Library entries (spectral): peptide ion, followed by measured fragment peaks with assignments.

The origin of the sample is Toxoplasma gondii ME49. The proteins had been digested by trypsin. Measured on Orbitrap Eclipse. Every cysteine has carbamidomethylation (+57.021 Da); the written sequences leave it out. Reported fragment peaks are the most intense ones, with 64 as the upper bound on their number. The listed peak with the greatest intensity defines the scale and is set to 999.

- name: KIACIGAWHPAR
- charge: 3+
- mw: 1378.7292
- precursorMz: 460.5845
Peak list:
110.071 [325][imm H] 120.080 [332]
129.102 [634] 133.042 [90][imm C(cam)]
147.112 [80] 159.091 [238][imm W]
171.149 [393] 175.119 [283][y1+]
195.076 [63] 197.164 [175]
199.144 [145] 199.180 [114]
201.124 [50] 204.080 [77][internal AC-CO]
205.097 [62] 215.048 [78]
215.138 [64] 224.176 [53][b2-H2O+]
232.075 [273][internal AC] 240.637 [106][y4++]
246.128 [224] 254.150 [63]
259.074 [98] 261.156 [97]
324.147 [50][internal WH] 326.182 [83][y3-NH3+]
333.191 [64] 343.209 [999][y3+]
345.161 [136][internal IAC] 390.148 [60]
397.707 [139][y7++] 402.183 [92][internal ACIG]
419.751 [50] 431.262 [96]
451.254 [130] 454.248 [113][y8++]
454.907 [97][precursor-NH3+++] 478.246 [73]
480.268 [442][y4+] 504.256 [52]
534.265 [103][y9++] 563.262 [67]
569.784 [157][y10++] 591.296 [175]
632.370 [101] 642.358 [92]
659.323 [54] 666.349 [290][y5+]
692.301 [51] 693.306 [170]
706.356 [115] 714.397 [131][b7+]
716.399 [101] 722.330 [659]
737.384 [160][y6+] 773.414 [158]
794.406 [935][y7+] 796.356 [52]
806.395 [116] 807.403 [121]
821.400 [108] 900.481 [82][b8+]
907.490 [360][y8+] 1067.523 [96][y9+]
//
Chance of being right: 0.99

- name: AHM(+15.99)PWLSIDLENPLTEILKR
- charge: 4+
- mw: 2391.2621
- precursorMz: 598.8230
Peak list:
130.065 [122] 159.091 [81][imm W]
173.128 [309][internal LS-CO] 175.119 [115][y1+]
181.499 [56] 183.112 [54][internal LS-H2O]
183.149 [63][internal PL-CO] 201.123 [426][internal LS]
209.103 [168][b2+] 211.144 [54][internal PL]
215.139 [47][internal LT] 226.083 [50][internal EN-H2O]
229.118 [265][internal ID] 243.134 [53][internal LE]
244.093 [63][internal EN] 274.140 [68]
292.140 [66][b3-CH4SO+] 303.215 [90][y2+]
306.142 [320] 316.151 [227][internal SID]
320.140 [172][b5++] 340.173 [80]
344.683 [82] 356.139 [425][b3+]
358.161 [145][internal DLE] 362.683 [51]
376.683 [53][b6++] 388.199 [86]
410.150 [70] 411.194 [75][b7-H2O++]
416.298 [80][y3+] 420.197 [84][b7++]
431.173 [53][internal M(+15.99)PW] 453.738 [49]
472.204 [72][internal DLEN] 485.309 [388][y8++]
529.384 [112][y4+] 542.330 [270][y9++]
606.852 [235][y10++] 611.276 [87][a5+]
623.295 [61] 639.271 [328][b5+]
658.425 [146][y5+] 663.393 [290][y11++]
688.356 [69][b6-CH4SO+] 711.901 [45][y12-H2O++]
712.396 [88][y12-NH3++] 720.907 [712][y12++]
752.356 [190][b6+] 759.472 [462][y6+]
777.449 [145][y13++] 789.434 [46]
812.456 [49][y14-NH3++] 820.964 [254][y14++]
821.372 [188][b7-H2O+] 839.388 [179][b7+]
872.555 [143][y7+] 969.608 [999][y8+]
1066.613 [49] 1067.494 [46][b9+]
1083.651 [396][y9+] 1195.679 [52][y10-NH3+]
1212.690 [151][y10+] 1440.788 [53]
//
Chance of being right: 0.99

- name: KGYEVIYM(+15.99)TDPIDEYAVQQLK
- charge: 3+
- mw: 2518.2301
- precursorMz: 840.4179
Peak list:
106.418 [80] 120.081 [154]
126.982 [97] 129.102 [142][y1-H2O+]
136.075 [346][imm Y] 147.112 [125][y1+]
160.788 [100] 175.120 [138]
183.149 [415][internal PI-CO] 201.123 [145]
211.143 [135][internal PI] 230.115 [144]
239.851 [128] 297.156 [132]
326.170 [288][internal DPI] 498.302 [180][y4-H2O+]
501.801 [128] 516.314 [286][y4+]
577.300 [346][b5+] 615.380 [218][y5+]
652.347 [217][y11++] 662.386 [183][a6+]
686.422 [327][y6+] 690.382 [489][b6+]
771.372 [145][b13++] 849.486 [450][y7+]
853.445 [470][b7+] 859.402 [195]
934.500 [162] 960.747 [239]
978.529 [189][y8+] 1000.492 [220][b8+]
1073.489 [222] 1093.553 [999][y9+]
1137.479 [162] 1152.553 [281][b10-CH4SO+]
1206.628 [175][y10+] 1216.558 [754][b10+]
1303.691 [613][y11+]
//
Chance of being right: 0.99

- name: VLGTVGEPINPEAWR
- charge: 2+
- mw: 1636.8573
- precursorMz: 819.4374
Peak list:
159.075 [20][internal GT] 173.127 [17]
175.117 [22][y1+] 181.497 [13]
183.113 [12] 183.149 [12][internal PI-CO]
185.164 [111][a2+] 187.070 [11][internal GE]
211.144 [11][internal PI] 212.138 [11]
213.159 [105][b2+] 240.133 [51][internal GTV-H2O]
254.149 [37][internal LGT-H2O] 258.144 [21][internal GTV]
270.180 [43][b3+] 272.160 [20][internal LGT]
286.139 [22][internal VGE] 315.165 [13][internal GTVG]
325.186 [22][internal PIN] 325.224 [25]
326.207 [24] 327.130 [11]
339.202 [15] 343.233 [29][a4+]
353.217 [149][b4-H2O+] 357.212 [25]
361.196 [25][y2+] 371.228 [74][b4+]
410.240 [19] 416.213 [10]
424.291 [32] 425.274 [20]
426.198 [30] 432.234 [48][y3+]
442.301 [29][a5+] 444.207 [18]
452.286 [51][b5-H2O+] 470.301 [12][b5+]
491.759 [64][y8++] 509.306 [14][b6-H2O+]
521.271 [12] 525.265 [18]
539.282 [45] 557.297 [15]
628.365 [16][a7+] 638.351 [47][b7-H2O+]
641.303 [22][y5-NH3+] 656.362 [21][b7+]
658.330 [163][y5+] 755.353 [19][y6-NH3+]
772.373 [104][y6+] 885.460 [29][y7+]
965.485 [31][y8-NH3+] 982.510 [999][y8+]
1093.551 [13][y9-H2O+] 1111.552 [122][y9+]
1150.562 [26][y10-H2O+] 1168.575 [821][y10+]
1267.643 [241][y11+] 1267.976 [12]
1368.702 [28][y12+] 1407.695 [17][y13-H2O+]
1425.711 [189][y13+]
//
Chance of being right: 0.99

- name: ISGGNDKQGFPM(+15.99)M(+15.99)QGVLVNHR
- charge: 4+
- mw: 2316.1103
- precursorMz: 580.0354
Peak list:
120.080 [60][imm F] 129.101 [212]
147.112 [84] 173.128 [133][a2+]
175.118 [92][y1+] 182.128 [71]
183.112 [167][b2-H2O+] 200.139 [249]
201.122 [89][b2+] 210.123 [86]
215.138 [69] 228.134 [139]
240.134 [67][b3-H2O+] 243.134 [91]
245.095 [87] 249.071 [65]
258.144 [95][b3+] 275.171 [52]
324.190 [63] 388.256 [76]
426.220 [148][y3+] 453.251 [53][y8-NH3++]
466.743 [65] 473.717 [54]
474.221 [186] 503.284 [78]
520.193 [64] 525.290 [190][y4+]
547.280 [72] 571.299 [999]
574.321 [84] 593.329 [74]
616.805 [51] 625.328 [201][y11-CH4SO++]
638.372 [360][y5+] 648.809 [56][y11-NH3++]
649.308 [78][y11-NH3++ iso1] 657.323 [383][y11++]
661.267 [74] 689.344 [207]
690.346 [227] 714.013 [65]
735.346 [60][y20+++] 737.441 [120][y6+]
744.329 [57] 753.339 [62]
754.344 [92] 771.344 [54]
789.355 [136] 794.461 [354][y7+]
801.382 [88] 804.363 [101]
818.389 [182] 819.389 [349]
867.426 [74] 891.395 [217]
902.439 [52] 922.517 [122][y8+]
931.467 [166] 932.474 [653]
995.493 [52] 1003.491 [165]
1005.525 [77] 1069.538 [60]
//
Chance of being right: 0.99